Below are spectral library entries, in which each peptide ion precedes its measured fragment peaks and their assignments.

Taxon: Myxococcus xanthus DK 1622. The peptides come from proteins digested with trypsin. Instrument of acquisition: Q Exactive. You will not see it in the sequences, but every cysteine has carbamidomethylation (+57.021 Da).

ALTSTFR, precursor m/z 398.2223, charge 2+
56.050;2 60.045;4[imm S] 66.580;7 66.584;6
70.066;16 72.082;40 74.061;8[imm T] 84.045;8
84.082;10 86.097;100[imm L/I] 87.056;4 88.040;1
90.055;5 102.056;1 110.072;5 112.087;2[imm R-NH3]
115.087;1 120.081;7[imm F] 127.086;2 128.107;1
129.102;10 130.086;5 136.076;18 143.118;3
147.113;11 155.081;4 157.134;53[a2] 158.092;2[y1-NH3]
171.113;1 173.129;62 175.119;19[y1] 183.113;1
185.128;13[b2] 185.165;1 201.123;9 207.113;1
226.153;1 228.172;1 244.165;3 246.181;8
249.123;1 249.159;5 258.145;6 260.196;1
277.154;3 284.123;1 288.152;1 295.149;1
298.187;4 305.161;3[y2-NH3] 312.177;5 322.186;1[y2]
349.201;3 352.161;1 353.696;3[y6-H2O 2+] 354.729;3
359.266;2 362.719;3 370.256;2 371.723;1
389.215;1[prec-H2O 2+] 423.234;5[y3] 425.262;9 430.241;3
499.250;1 501.339;1 510.267;9[y4] 522.334;5
538.344;1 567.287;3 570.289;5 572.378;1
578.340;3 595.368;35 611.314;30[y5] 621.301;7
682.385;1 724.409;1
How sure: 99%

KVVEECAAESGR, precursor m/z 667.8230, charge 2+
101.108;10[a1] 129.102;100 175.119;12[y1] 183.150;26
186.577;8 228.171;11[b2] 239.094;12 268.662;10
355.070;14 359.027;68 429.085;8 750.318;11[y7]
879.357;13[y8] 880.372;12 1008.402;40[y9] 1107.480;54[y10]
1206.528;27[y11]
How sure: 99%

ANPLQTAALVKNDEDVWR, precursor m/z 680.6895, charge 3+
141.066;32 147.113;9 152.034;10 158.092;12[a2]
169.061;38[b2-NH3] 171.149;42 173.129;9 175.119;43[y1]
183.114;7 183.149;79 185.165;7 186.087;54[b2]
199.144;21 201.123;10 211.144;35 212.103;7
215.139;13 228.135;11 228.170;17 230.113;7
231.124;23 239.114;8 242.150;8 244.129;15[internal TAA]
266.113;9[b3-NH3] 283.140;16[b3] 288.203;17 294.181;10
339.203;47[internal PLQ] 355.160;12 357.215;11[internal TAAL] 361.199;10[y2]
372.188;8[internal QTAA] 379.199;7[b4-NH3] 407.215;9 422.243;7
440.252;12[internal PLQT] 456.285;6 466.738;26 475.744;25
485.274;7 493.274;7 505.277;8 511.289;8[internal PLQTA]
518.294;11 531.254;22[y8 2+] 574.310;12 580.787;7[y9 2+]
582.325;22[internal PLQTAA] 613.322;10 618.995;30[y16 3+] 626.719;7
630.047;33 637.331;9[y10 2+] 655.357;12 658.380;10
671.639;8 671.886;7 672.851;14[y11 2+] 675.892;29
676.142;50 676.392;37 695.411;16 700.922;10
703.351;24 708.368;19[y12 2+] 712.373;35 714.919;16
715.421;19 749.850;7 757.466;11 758.890;42[y13 2+]
771.464;24 802.443;17 803.445;27 806.997;7
813.421;46 814.414;60[y14-NH3 2+] 818.379;41 820.998;16
822.919;56[y14 2+] 829.510;17 864.371;10 879.464;30[y15 2+]
885.046;38 915.371;7 916.543;11 920.920;18
927.989;47[y16 2+] 932.469;6 933.405;100[y7] 950.480;21
1031.553;14 1061.501;59[y8] 1132.600;19 1160.569;32[y9]
1273.652;16[y10] 1344.698;14[y11] 1415.724;8[y12] 1516.783;8[y13]
How sure: 95%